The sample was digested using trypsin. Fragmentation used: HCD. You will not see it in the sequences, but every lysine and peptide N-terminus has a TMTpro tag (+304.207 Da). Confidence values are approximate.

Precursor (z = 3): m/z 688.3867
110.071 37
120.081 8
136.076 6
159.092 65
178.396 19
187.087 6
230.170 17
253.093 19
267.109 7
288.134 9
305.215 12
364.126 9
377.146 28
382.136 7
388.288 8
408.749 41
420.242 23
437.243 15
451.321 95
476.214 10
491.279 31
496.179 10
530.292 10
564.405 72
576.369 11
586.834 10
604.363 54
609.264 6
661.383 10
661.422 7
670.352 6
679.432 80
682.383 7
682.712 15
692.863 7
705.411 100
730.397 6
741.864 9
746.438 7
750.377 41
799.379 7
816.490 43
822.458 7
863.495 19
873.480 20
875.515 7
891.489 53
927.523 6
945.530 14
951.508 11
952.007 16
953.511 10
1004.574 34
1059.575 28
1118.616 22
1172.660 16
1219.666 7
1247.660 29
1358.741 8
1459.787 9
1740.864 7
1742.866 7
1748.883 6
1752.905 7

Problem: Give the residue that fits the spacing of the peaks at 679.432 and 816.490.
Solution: A difference of 137.058 is observed; it matches histidine (H), residue mass 137.059.

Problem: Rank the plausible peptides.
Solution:
* DAITWLNEHDIK	high, 99%

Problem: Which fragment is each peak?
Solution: 451.321 [y1]; 564.405 [y2]; 679.432 [y3]; 816.490 [y4]; 408.749 [y4 2+]; 945.530 [y5]; 1059.575 [y6]; 530.292 [y6 2+]; 1172.660 [y7]; 586.834 [y7 2+]; 1358.741 [y8]; 1459.787 [y9]; 730.397 [y9 2+]; 822.458 [y11 2+]; 420.242 [b1]; 491.279 [b2]; 604.363 [b3]; 705.411 [b4]; 891.489 [b5]; 1004.574 [b6]; 1118.616 [b7]; 1247.660 [b8]; 692.863 [b9 2+]; 750.377 [b10 2+]; 661.422 [y3-H2O]; 927.523 [y5-H2O]; 873.480 [b5-H2O]; 741.864 [b10-NH3 2+]; 576.369 [a3]; 863.495 [a5]; 1219.666 [a8]; 682.383 [precursor-H2O 3+]; 682.712 [precursor-NH3 3+]; 253.093 [HD internal]; 267.109 [EH internal]; 288.134 [TW internal]; 364.126 [EHD-H2O internal]; 382.136 [EHD internal]; 496.179 [NEHD internal]; 110.071 [imm(H)]; 159.092 [imm(W)]; 305.215 [tag ion]